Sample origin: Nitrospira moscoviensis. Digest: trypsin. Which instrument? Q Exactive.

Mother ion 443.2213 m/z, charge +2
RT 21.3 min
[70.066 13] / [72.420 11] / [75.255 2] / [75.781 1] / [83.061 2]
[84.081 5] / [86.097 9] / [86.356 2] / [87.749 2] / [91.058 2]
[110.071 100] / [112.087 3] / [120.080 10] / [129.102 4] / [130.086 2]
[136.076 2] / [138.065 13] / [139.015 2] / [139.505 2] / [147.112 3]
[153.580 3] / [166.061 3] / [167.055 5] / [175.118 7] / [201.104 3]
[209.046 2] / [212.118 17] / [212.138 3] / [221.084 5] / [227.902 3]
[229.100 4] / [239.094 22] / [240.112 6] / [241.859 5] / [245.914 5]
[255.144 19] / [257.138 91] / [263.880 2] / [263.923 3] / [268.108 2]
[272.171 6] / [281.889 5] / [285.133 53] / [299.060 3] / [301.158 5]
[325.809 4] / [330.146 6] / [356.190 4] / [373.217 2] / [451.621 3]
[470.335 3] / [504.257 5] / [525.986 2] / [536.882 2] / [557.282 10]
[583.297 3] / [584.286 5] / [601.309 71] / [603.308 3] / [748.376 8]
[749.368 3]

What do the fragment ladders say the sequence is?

Precursor m/z = 443.2213, charge = 2+, neutral mass = 884.428 Da.

y series, C-terminal residue first, counted from water plus a proton (19.018):
y1 175.118: +156.100 = R
y2 272.171: +97.053 = P
y3 373.217: +101.046 = T
y4 504.257: +131.040 = M
y5 601.309: +97.052 = P
y6 748.376: +147.067 = F
Gap from the last y ion to MH+: 137.06 = H

The sequence assigned to this spectrum is HFPMTPR, and its computed mass is 884.433 Da.

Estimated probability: 0.99
Peaks accounted for: [(70.066, "immonium P"), (110.071, "immonium H"), (112.087, "immonium R-NH3"), (120.080, "immonium F"), (175.118, "y1+"), (201.104, "PM-CO internal"), (229.100, "PM internal"), (255.144, "y2-NH3+"), (257.138, "a2+"), (272.171, "y2+"), (285.133, "b2+"), (301.158, "y5++"), (330.146, "PMT internal"), (356.190, "y3-NH3+"), (373.217, "y3+"), (504.257, "y4+"), (583.297, "y5-H2O+"), (584.286, "y5-NH3+"), (601.309, "y5+"), (748.376, "y6+")]